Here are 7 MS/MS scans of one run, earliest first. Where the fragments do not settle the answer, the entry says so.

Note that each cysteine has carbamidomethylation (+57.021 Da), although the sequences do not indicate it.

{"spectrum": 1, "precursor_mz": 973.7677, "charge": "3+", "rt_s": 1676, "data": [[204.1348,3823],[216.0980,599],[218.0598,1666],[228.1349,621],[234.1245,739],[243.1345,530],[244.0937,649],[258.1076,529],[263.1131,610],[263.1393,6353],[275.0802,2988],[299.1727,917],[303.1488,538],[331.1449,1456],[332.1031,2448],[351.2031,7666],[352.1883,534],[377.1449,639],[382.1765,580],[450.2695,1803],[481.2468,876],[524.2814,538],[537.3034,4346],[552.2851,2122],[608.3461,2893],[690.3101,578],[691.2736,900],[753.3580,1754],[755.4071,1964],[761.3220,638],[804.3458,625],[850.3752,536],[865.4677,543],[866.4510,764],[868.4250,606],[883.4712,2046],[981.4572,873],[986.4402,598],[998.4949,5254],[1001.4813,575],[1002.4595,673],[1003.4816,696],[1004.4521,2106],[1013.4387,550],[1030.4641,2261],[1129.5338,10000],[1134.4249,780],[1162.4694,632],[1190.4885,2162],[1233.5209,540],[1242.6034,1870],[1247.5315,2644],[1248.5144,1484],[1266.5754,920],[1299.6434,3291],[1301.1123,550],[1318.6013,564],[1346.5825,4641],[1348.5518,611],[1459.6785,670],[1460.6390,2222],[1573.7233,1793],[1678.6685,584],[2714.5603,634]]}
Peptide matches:
* IGQSTEHNYCGVNCGIMDQFASVFGK [0.99]
Modified residues: only the fixed ones | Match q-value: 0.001
Annotation: 204.1348 = y2; 216.0980 = internal-QS; 218.0598 = internal-CG; 244.0937 = internal-DQ; 275.0802 = internal-NC; 299.1727 = b3; 331.1449 = internal-CGI; 332.1031 = internal-NCG; 351.2031 = y3; 450.2695 = y4; 537.3034 = y5; 608.3461 = y6; 753.3580 = b7; 755.4071 = y7; 850.3752 = b8-NH3; 865.4677 = y8-H2O; 866.4510 = y8-NH3; 883.4712 = y8; 981.4572 = y9-NH3; 998.4949 = y9; 1002.4595 = a9; 1013.4387 = b9-NH3; 1030.4641 = b9; 1129.5338 = y10; 1190.4885 = b10; 1242.6034 = y11; 1247.5315 = b11; 1299.6434 = y12; 1346.5825 = b12; 1459.6785 = y13; 1460.6390 = b13; 1573.7233 = y14

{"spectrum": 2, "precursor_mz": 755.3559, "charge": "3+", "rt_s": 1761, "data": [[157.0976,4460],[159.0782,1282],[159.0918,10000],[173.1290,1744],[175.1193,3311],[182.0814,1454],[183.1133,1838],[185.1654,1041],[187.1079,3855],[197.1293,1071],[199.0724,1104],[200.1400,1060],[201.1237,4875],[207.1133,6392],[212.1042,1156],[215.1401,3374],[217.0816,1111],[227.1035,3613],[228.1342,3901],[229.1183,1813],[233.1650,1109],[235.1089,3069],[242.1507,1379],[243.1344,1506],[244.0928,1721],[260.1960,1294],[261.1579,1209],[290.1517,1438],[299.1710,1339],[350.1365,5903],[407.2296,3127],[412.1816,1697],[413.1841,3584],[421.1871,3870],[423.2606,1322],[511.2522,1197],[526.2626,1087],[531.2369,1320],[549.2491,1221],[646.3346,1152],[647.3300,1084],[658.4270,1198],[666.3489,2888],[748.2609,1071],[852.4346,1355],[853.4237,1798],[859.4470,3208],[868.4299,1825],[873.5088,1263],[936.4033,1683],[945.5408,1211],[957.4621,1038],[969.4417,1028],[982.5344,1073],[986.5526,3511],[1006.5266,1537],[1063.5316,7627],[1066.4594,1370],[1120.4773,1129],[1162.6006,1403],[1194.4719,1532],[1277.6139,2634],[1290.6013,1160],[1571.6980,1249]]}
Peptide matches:
* GVAAFVPEWLEENCIQCNK [0.90]
Modified residues: only the fixed ones | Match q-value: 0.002
Annotation: 157.0976 = b2; 159.0918 = imm(W); 200.1400 = a3; 228.1342 = b3; 242.1507 = internal-VAA; 261.1579 = y2; 290.1517 = internal-AAF; 299.1710 = b4; 413.1841 = internal-PEW; 421.1871 = y3; 526.2626 = internal-PEWL; 531.2369 = y4-H2O; 549.2491 = y4; 936.4033 = y7

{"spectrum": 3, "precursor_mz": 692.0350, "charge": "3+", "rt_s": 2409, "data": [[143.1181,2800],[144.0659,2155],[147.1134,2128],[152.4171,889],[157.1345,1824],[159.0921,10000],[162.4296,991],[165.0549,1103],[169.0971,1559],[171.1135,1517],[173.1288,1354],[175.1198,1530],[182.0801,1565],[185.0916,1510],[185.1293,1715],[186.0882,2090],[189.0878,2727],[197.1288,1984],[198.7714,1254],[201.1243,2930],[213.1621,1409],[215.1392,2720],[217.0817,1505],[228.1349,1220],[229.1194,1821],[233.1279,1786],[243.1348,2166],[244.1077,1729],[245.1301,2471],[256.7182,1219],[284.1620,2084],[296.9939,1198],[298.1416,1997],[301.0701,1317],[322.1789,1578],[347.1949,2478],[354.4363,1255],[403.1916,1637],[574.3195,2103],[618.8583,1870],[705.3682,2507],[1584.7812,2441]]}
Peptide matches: no reliable match

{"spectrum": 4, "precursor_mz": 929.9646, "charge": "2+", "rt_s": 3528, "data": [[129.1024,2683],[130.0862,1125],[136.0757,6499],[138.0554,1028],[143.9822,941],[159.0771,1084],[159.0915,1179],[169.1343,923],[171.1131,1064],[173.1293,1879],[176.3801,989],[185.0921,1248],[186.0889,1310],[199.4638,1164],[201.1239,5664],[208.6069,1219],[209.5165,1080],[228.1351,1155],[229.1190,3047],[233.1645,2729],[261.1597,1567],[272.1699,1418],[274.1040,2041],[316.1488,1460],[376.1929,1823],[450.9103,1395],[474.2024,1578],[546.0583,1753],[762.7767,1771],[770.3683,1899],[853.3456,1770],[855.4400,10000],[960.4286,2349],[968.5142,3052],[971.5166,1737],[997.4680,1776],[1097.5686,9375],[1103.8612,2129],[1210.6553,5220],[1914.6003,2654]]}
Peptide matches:
* DISADFIELPVYASYR [0.90]
Modified residues: none | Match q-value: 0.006
Annotation: 136.0757 = imm(Y); 159.0771 = internal-SA; 201.1239 = a2; 229.1190 = b2; 233.1645 = internal-FI-CO; 261.1597 = internal-FI; 274.1040 = internal-SAD; 316.1488 = b3; 855.4400 = y7; 968.5142 = y8; 1097.5686 = y9; 1210.6553 = y10

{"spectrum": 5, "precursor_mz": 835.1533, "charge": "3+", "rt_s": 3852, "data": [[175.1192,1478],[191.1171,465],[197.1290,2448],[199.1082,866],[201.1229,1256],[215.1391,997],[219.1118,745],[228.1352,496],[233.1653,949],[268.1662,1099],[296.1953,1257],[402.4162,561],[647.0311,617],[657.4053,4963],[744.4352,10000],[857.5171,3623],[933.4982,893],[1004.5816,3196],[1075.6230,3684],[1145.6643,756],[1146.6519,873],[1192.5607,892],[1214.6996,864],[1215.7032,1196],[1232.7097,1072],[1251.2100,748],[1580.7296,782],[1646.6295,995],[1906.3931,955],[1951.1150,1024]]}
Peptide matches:
* VTLLNGPHTVLSPVAFLSGVNIVR [0.90]
Modified residues: none | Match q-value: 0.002
Annotation: 175.1192 = y1; 191.1171 = internal-AF-CO; 197.1290 = internal-PV; 201.1229 = b2; 215.1391 = internal-TL; 219.1118 = internal-AF; 228.1352 = internal-LN; 268.1662 = internal-PVA; 296.1953 = b3-H2O; 657.4053 = y6; 744.4352 = y7; 857.5171 = y8; 933.4982 = b9; 1004.5816 = y9; 1075.6230 = y10; 1145.6643 = b11; 1214.6996 = b12-H2O; 1215.7032 = b12-H2O isotope; 1232.7097 = b12

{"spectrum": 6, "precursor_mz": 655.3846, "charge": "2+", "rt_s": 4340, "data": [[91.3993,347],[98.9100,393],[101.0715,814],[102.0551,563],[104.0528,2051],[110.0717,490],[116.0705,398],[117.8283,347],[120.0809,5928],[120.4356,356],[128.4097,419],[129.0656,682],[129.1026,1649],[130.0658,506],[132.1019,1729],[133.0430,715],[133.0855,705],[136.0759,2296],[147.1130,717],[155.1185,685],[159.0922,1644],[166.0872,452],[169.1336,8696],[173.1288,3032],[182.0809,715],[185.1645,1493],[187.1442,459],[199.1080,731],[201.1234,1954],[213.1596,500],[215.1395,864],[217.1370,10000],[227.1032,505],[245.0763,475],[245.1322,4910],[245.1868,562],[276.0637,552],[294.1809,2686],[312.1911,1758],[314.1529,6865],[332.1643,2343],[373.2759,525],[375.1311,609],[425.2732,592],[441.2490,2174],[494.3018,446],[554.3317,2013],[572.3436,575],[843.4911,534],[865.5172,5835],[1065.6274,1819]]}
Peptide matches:
* IMSIPTILFFK [0.99]
Modified residues: none | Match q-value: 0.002
Annotation: 104.0528 = imm(M); 120.0809 = imm(F); 129.1026 = y1-H2O; 147.1130 = y1; 173.1288 = internal-SI-CO; 187.1442 = internal-TI-CO; 199.1080 = internal-PT; 201.1234 = internal-SI; 215.1395 = internal-TI; 217.1370 = a2; 245.1322 = b2; 294.1809 = y2; 312.1911 = internal-IPT; 314.1529 = b3-H2O; 332.1643 = b3; 425.2732 = internal-IPTI; 441.2490 = y3; 554.3317 = y4; 572.3436 = internal-PTILF; 865.5172 = y7; 1065.6274 = y9

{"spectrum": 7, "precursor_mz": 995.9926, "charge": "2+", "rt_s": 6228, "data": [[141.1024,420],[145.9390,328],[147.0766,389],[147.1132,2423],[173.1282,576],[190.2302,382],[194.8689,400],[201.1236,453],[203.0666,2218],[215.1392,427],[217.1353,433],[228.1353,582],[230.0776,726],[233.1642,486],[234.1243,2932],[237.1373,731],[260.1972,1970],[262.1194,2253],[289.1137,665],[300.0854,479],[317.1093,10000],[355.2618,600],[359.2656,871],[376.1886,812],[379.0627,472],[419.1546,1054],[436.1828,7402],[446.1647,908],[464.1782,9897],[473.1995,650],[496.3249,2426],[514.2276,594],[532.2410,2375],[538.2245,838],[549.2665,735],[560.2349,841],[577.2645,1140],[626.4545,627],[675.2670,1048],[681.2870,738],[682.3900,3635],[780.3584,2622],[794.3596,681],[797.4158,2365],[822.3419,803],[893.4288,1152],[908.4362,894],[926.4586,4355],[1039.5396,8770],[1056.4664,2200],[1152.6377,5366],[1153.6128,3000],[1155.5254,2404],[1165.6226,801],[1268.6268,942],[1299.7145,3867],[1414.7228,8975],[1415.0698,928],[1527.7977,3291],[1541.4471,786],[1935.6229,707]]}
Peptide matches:
* SDNFIDFLLEDGEHVIK [0.99]
Modified residues: none | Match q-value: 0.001
Annotation: 147.1132 = y1; 203.0666 = b2; 230.0776 = internal-DN; 234.1243 = internal-NF-CO; 237.1373 = internal-HV; 260.1972 = y2; 262.1194 = internal-NF; 289.1137 = a3; 300.0854 = b3-NH3; 317.1093 = b3; 359.2656 = y3; 376.1886 = internal-FID; 436.1828 = a4; 446.1647 = b4-H2O; 464.1782 = b4; 496.3249 = y4; 549.2665 = a5; 560.2349 = b5-NH3; 577.2645 = b5; 675.2670 = b6-NH3; 682.3900 = y6; 797.4158 = y7; 926.4586 = y8; 1039.5396 = y9; 1152.6377 = y10; 1414.7228 = y12; 1527.7977 = y13

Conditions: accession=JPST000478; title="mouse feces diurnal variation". The enzyme used for digestion was trypsin. Spectrometer: Q Exactive.